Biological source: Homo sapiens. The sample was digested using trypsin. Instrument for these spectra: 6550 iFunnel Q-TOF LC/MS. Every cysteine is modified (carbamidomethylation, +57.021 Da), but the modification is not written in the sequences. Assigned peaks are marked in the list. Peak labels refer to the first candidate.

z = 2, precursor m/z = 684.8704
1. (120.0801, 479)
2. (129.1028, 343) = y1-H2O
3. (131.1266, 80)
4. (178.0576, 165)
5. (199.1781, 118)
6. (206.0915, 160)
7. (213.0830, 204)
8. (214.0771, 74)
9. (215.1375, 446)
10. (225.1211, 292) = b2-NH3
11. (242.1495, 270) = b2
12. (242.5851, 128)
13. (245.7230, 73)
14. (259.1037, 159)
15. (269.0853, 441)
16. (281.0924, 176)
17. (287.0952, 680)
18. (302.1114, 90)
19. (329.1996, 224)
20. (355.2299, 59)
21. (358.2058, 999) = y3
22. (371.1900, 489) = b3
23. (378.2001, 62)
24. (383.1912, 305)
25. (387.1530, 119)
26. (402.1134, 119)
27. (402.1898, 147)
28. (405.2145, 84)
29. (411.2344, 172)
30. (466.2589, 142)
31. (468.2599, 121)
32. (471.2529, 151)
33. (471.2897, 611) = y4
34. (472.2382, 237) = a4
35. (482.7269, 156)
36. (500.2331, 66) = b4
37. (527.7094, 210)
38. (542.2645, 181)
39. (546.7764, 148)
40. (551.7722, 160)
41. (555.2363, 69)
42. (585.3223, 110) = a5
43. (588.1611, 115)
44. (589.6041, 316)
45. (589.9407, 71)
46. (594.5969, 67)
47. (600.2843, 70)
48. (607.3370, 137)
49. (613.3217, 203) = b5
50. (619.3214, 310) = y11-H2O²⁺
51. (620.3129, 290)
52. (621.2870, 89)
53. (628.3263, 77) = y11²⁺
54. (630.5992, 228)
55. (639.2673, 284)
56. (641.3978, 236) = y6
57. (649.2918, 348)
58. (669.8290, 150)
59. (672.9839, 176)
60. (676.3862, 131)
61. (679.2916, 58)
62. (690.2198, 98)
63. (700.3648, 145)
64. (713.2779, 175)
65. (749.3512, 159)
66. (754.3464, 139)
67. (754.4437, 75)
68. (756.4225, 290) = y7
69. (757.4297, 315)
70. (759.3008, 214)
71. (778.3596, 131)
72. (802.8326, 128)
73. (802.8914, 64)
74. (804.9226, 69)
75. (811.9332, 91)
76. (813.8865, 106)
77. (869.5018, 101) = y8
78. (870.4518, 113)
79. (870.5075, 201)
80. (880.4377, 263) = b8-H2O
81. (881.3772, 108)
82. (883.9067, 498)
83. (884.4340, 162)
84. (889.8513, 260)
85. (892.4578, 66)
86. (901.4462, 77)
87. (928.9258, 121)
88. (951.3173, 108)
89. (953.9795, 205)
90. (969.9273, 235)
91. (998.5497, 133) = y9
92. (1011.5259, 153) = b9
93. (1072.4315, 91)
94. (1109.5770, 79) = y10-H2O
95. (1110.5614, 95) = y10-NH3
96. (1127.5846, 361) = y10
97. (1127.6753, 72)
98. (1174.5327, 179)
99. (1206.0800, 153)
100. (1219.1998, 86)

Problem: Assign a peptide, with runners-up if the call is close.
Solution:
#1 LQEEIDAVLPNK (0.99)

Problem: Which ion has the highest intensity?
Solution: Identity of m/z 358.2058: y3 - the last 3 residues (PNK), charge 1+.

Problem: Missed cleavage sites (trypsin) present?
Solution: None were missed.

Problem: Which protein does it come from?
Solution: Cytochrome P450 3A4 (CYP3A4, P08684), residues 331 to 342 (shared; other genes: 1).

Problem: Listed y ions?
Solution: y3, y4, y6, y7, y8, y9, y10 and y11.